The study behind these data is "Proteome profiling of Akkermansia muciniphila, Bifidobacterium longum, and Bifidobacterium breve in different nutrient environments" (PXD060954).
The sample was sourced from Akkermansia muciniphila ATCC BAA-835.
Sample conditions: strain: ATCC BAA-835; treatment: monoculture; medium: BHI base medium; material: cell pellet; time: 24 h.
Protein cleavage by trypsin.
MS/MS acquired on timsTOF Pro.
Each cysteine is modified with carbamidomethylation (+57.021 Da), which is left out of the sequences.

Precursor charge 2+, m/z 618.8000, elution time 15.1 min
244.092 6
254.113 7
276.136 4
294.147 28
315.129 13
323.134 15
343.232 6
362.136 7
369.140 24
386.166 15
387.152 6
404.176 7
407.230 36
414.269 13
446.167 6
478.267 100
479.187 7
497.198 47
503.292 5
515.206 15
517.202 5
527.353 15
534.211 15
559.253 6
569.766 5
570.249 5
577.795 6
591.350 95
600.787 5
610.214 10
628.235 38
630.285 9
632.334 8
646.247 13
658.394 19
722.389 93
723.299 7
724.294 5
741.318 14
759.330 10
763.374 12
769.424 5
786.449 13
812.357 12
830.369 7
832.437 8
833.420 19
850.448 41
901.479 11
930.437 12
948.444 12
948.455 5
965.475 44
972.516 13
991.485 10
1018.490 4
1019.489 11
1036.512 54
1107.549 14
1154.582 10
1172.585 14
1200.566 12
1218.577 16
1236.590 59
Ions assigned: 244.09 int. DQ, 254.11 b3-H2O, 276.14 y2-H2O, 294.15 y2, 315.13 int. ADQ, 343.23 y3-CH4SO, 369.14 b4-H2O, 386.17 int. AADQ, 387.15 b4, 407.23 y3, 414.27 y4-CH4SO, 446.17 int. ADQM, 478.27 y4, 497.20 b5-H2O, 515.21 b5, 527.35 y5-CH4SO, 591.35 y5, 628.24 b6-H2O, 646.25 b6, 658.39 y6-CH4SO, 722.39 y6, 741.32 b7-H2O, 759.33 b7, 786.45 y7-CH4SO, 812.36 b8-H2O, 830.37 b8, 833.42 y7-NH3, 850.45 y7, 901.48 y8-CH4SO, 948.46 y8-NH3, 965.48 y8, 972.52 y9-CH4SO, 1019.49 y9-NH3, 1036.51 y9, 1107.55 y10, 1236.59 parent
Interpretation: EAADQMLALM[+15.9949]K
Est. probability: 99%
Other candidates: none
Formula: C51H89N13O18S2; Theoretical neutral mass: 1235.5890 Da; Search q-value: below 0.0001; Species: Akkermansia muciniphila